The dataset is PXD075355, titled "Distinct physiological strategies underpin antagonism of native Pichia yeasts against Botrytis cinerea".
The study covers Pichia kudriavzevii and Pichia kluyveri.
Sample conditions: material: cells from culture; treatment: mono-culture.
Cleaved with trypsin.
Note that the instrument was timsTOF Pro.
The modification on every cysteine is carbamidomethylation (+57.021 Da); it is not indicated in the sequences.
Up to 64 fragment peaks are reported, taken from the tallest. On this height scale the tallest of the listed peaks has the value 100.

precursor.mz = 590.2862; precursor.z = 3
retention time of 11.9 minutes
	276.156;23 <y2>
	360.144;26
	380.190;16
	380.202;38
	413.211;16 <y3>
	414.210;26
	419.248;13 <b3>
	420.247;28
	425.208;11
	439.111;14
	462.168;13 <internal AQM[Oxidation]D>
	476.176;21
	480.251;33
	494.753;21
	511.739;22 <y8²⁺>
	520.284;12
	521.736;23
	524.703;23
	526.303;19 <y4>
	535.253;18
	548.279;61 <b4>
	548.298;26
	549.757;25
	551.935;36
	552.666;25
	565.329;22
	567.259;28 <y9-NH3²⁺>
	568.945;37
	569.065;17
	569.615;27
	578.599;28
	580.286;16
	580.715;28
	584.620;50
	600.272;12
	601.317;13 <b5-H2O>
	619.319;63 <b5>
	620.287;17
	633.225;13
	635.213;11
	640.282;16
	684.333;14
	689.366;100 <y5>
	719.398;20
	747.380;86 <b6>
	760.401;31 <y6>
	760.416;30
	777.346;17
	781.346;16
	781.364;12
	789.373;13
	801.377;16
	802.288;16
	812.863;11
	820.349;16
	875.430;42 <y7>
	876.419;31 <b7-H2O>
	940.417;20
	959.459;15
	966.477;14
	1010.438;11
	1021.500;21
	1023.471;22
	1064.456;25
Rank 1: RYVEAQM[Oxidation]DAYLHEK [0.99]
Modified residues: oxidation on M7 | Calculated mass: 1767.8250 Da | Mass error: +6.6 ppm | Explained intensity: 35% | Measured neutral mass: 1767.837 Da | Residues whose order the peaks leave open: R1-V3, E13-K14